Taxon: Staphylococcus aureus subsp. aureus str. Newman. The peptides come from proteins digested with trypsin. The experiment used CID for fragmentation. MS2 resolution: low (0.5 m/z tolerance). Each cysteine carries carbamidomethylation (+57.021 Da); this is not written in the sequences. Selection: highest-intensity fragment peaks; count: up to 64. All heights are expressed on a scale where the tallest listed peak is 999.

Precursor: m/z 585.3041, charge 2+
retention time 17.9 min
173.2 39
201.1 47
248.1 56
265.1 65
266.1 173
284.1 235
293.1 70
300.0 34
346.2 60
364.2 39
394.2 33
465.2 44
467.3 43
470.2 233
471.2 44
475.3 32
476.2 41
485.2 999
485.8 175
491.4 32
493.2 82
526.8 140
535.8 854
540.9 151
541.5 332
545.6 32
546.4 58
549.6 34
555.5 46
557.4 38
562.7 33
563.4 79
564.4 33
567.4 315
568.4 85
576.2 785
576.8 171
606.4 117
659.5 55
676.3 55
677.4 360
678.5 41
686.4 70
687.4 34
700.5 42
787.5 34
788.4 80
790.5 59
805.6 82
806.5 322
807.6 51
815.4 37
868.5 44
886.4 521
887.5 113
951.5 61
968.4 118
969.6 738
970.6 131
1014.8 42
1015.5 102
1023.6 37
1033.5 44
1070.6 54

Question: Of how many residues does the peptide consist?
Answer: 10 amino acid residues.

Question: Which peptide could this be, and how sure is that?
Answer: {"VTYEAK[+8.0142]GEEK[+8.0142]": "confident"}

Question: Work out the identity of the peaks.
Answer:
mz,ion
284.1,y2
470.2,y4
606.4,y5
677.4,y6
806.5,y7
969.6,y8
485.2,y8 2+
1070.6,y9
535.8,y9 2+
201.1,b2
364.2,b3
493.2,b4
700.5,b6
886.4,b8
1015.5,b9
266.1,y2-H2O
788.4,y7-H2O
951.5,y8-H2O
526.8,y9-H2O 2+
346.2,b3-H2O
475.3,b4-H2O
546.4,b5-H2O
868.5,b8-H2O
173.2,a2
465.2,a4
576.2,prec-H2O 2+
471.2,y4 isotope
678.5,y6 isotope
807.6,y7 isotope
887.5,b8 isotope
970.6,y8 isotope